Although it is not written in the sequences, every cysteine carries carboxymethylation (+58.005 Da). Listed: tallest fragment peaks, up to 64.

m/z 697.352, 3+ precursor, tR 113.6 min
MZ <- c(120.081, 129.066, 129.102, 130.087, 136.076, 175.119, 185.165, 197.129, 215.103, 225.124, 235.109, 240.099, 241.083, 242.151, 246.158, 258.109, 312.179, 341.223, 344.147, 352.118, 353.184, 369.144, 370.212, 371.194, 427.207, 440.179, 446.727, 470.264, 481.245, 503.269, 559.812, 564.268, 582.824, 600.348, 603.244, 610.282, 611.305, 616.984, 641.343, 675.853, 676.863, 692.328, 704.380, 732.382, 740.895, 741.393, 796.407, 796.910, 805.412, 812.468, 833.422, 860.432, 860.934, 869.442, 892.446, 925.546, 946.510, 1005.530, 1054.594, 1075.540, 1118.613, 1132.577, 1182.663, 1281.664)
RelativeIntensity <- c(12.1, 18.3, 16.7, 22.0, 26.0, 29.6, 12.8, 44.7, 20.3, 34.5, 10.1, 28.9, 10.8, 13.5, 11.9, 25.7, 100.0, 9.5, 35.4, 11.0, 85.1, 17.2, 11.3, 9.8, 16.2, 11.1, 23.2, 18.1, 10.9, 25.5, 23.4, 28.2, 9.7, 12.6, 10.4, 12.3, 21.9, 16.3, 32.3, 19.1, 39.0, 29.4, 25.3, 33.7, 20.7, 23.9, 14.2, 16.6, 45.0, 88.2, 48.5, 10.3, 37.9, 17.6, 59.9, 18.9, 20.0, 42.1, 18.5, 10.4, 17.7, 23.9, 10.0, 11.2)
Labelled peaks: [(175.119, "y(1)"), (312.179, "y(2)"), (427.207, "y(3)"), (564.268, "y(4)"), (692.328, "y(5)"), (805.412, "y(6)"), (892.446, "y(7)"), (446.727, "y(7)(2+)"), (1005.530, "y(8)"), (503.269, "y(8)(2+)"), (1118.613, "y(9)"), (559.812, "y(9)(2+)"), (1281.664, "y(10)"), (641.343, "y(10)(2+)"), (676.863, "y(11)(2+)"), (740.895, "y(12)(2+)"), (869.442, "y(14)(2+)"), (225.124, "b(2)"), (353.184, "b(3)"), (481.245, "b(4)"), (610.282, "b(5)"), (732.382, "y(12)-NH3(2+)"), (796.407, "y(13)-H2O(2+)"), (796.910, "y(13)-NH3(2+)"), (860.432, "y(14)-H2O(2+)"), (860.934, "y(14)-NH3(2+)"), (197.129, "a(2)"), (235.109, "internal AY"), (240.099, "internal QE-H2O"), (242.151, "internal LQ"), (258.109, "internal QE"), (370.212, "internal LQQ"), (136.076, "immonium Y"), (741.393, "y(12)(2+) iso1")]
Top hit: (pyro)-QLQQEQAYLLSLQHDHR (secure)
Modified residues: cyclisation to pyroglutamate on the N-terminus
Elemental formula: C91H140N28O29
Theoretical neutral mass: 2089.0341 Da
From protein: Mitogen-activated protein kinase kinase kinase kinase 4 (MAP4K4, O95819)
Residues: 513-529
Precursor neutral mass: 2089.034 Da
Probable co-eluting peptide: IVQELPQLLDAR (2+, m/z 697.90): y(2) 246.158, b(3) 341.223, b(4) 470.264, y(7) 812.468, y(9) 1054.594, y(10) 1182.663

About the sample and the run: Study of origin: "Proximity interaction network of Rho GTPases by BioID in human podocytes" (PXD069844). Sample species: Homo sapiens. The sample: material: immortalized podocytes, streptavidin pulldown; treatment: BioID bait Rac1; genotype: wild type. Proteolytic enzyme: trypsin. Mass spectrometer: Orbitrap Fusion.